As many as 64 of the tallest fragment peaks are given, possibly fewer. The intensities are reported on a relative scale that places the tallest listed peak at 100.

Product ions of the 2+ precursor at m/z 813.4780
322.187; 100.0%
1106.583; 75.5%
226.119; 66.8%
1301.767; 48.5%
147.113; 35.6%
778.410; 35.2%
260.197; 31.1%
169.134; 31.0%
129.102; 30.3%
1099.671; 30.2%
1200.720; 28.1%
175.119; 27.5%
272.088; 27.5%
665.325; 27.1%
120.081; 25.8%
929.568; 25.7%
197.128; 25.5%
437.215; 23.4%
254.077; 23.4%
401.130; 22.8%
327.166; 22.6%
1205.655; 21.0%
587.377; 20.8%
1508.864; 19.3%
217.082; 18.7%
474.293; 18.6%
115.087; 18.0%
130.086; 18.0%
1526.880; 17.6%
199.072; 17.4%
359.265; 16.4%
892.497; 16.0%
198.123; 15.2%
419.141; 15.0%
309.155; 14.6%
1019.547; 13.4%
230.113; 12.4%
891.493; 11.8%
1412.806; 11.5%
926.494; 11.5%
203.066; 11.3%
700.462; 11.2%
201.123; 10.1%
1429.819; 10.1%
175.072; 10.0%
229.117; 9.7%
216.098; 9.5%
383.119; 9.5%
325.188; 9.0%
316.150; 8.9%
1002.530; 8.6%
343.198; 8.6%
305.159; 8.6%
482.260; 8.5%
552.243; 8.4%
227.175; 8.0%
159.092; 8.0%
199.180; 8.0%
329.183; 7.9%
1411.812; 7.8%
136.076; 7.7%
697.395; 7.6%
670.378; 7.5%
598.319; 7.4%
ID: VPQTTGLTQILDVLK
Posterior probability: 0.99
Competing matches: none
Modifications: none
Calculated monoisotopic mass: 1624.9400 Da
Mass error: +0.9 ppm
Explained intensity: 40%
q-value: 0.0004
Protein match: Rotatin (LOC118266764, A0A9R0E4F0)
Residues: 782-796
Species: Spodoptera frugiperda
Measured neutral mass: 1624.941 Da
Order not fixed by the main ion series: G6-L7, T8-Q9
Assignments:
322.187; 100.0% unassigned
1106.583; 75.5% unassigned
226.119; 66.8% unassigned
1301.767; 48.5% y12
147.113; 35.6% y1
778.410; 35.2% unassigned
260.197; 31.1% y2
169.134; 31.0% a2
129.102; 30.3% y1-18
1099.671; 30.2% y10
1200.720; 28.1% y11
175.119; 27.5% unassigned
272.088; 27.5% unassigned
665.325; 27.1% unassigned
120.081; 25.8% unassigned
929.568; 25.7% y8
197.128; 25.5% b2
437.215; 23.4% unassigned
254.077; 23.4% unassigned
401.130; 22.8% unassigned
327.166; 22.6% int PQT
1205.655; 21.0% unassigned
587.377; 20.8% y5
1508.864; 19.3% y14-18
217.082; 18.7% unassigned
474.293; 18.6% y4
115.087; 18.0% unassigned
130.086; 18.0% y1-17
1526.880; 17.6% y14
199.072; 17.4% unassigned
359.265; 16.4% y3
892.497; 16.0% unassigned
198.123; 15.2% unassigned
419.141; 15.0% unassigned
309.155; 14.6% int PQT-18
1019.547; 13.4% unassigned
230.113; 12.4% unassigned
891.493; 11.8% unassigned
1412.806; 11.5% y13-17
926.494; 11.5% b9
203.066; 11.3% unassigned
700.462; 11.2% y6
201.123; 10.1% unassigned
1429.819; 10.1% y13
175.072; 10.0% unassigned
229.117; 9.7% unassigned
216.098; 9.5% unassigned
383.119; 9.5% unassigned
325.188; 9.0% b3
316.150; 8.9% unassigned
1002.530; 8.6% unassigned
343.198; 8.6% int LTQ
305.159; 8.6% unassigned
482.260; 8.5% unassigned
552.243; 8.4% unassigned
227.175; 8.0% unassigned
159.092; 8.0% unassigned
199.180; 8.0% unassigned
329.183; 7.9% unassigned
1411.812; 7.8% y13-18
136.076; 7.7% unassigned
697.395; 7.6% b7
670.378; 7.5% unassigned
598.319; 7.4% int PQTTGL

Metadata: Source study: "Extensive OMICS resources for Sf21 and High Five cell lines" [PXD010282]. Species in the dataset: Spodoptera frugiperda and Trichoplusia ni. The sample: strain: Sf21; material: cells; extract: tryptic peptides, high pH reversed-phase prefractionated; method: MaxQuant Andromeda peak list, HCD FTMS. Digestion: trypsin. Peaks come from MaxQuant's processed lists, in which most multiply charged fragments are given as 1+.